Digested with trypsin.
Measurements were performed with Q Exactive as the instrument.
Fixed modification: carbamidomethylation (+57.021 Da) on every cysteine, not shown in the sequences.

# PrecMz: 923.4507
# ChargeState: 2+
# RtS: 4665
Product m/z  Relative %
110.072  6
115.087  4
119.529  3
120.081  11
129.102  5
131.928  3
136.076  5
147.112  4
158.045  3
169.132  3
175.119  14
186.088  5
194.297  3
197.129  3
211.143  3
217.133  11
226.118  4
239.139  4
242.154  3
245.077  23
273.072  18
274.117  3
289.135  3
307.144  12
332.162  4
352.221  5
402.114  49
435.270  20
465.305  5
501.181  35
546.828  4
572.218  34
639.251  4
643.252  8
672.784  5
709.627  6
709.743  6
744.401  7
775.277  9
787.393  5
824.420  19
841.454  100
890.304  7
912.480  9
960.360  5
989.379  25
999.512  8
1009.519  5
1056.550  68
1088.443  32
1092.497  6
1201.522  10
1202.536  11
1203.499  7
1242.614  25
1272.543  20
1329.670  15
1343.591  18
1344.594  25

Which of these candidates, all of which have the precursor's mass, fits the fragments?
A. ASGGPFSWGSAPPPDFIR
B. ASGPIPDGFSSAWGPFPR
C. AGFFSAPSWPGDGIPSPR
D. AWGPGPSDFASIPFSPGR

(A)
Matches among the b and y ions: 10 for A, 1 for B, 1 for C and 1 for D.

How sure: secure
Fragment assignments: 120.081 immonium F; 175.119 y1; 332.162 int. PFS; 435.270 y3; 744.401 y6; 787.393 y14^2; 824.420 y7-NH3; 841.454 y7; 912.480 y8; 999.512 y9; 1056.550 y10; 1242.614 y11; 1329.670 y12